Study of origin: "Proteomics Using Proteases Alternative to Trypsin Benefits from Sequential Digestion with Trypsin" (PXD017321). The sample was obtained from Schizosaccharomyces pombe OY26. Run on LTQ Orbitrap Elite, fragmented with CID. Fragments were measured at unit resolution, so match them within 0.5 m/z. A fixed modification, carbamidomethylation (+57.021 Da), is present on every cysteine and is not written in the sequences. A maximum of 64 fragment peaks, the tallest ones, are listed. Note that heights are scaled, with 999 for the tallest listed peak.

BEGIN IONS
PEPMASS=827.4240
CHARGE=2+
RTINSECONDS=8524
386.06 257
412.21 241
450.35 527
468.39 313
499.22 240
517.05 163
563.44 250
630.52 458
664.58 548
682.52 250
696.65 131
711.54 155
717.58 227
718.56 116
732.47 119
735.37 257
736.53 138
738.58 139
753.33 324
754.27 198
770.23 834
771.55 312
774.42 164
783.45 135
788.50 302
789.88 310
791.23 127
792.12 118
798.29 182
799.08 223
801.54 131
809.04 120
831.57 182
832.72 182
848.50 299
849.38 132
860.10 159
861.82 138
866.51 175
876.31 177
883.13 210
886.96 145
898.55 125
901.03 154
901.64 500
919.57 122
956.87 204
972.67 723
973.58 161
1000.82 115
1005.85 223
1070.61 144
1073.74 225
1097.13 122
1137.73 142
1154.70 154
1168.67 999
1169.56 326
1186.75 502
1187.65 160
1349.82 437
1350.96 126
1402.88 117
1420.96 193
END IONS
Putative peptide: (ac)-METLLSALATLYANT
How sure: 99%
Also possible: nothing close
Molecular formula: C73H120N16O25S
Precursor mass error: +0.2 ppm
Cleavages seen: 10 of 14
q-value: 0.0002
Protein: Uncharacterized protein C11G11.07 (SPBC11G11.07, Q9USZ2)
Location: 1-15
Taxon: Schizosaccharomyces pombe
Interpreted peaks:
- y4-H2O, 450.35
- y4, 468.39
- y5-H2O, 563.44
- b5, 630.52
- y6, 682.52
- b6, 717.58
- b6 isotope, 718.56
- y7, 753.33
- y7 isotope, 754.27
- b7, 788.50
- y8, 866.51
- b8, 901.64
- b9, 972.67
- b9 isotope, 973.58
- b10, 1073.74
- y11, 1137.73
- b11, 1186.75
- b11 isotope, 1187.65
- b12, 1349.82
- b12 isotope, 1350.96
- b13-H2O, 1402.88
- b13, 1420.96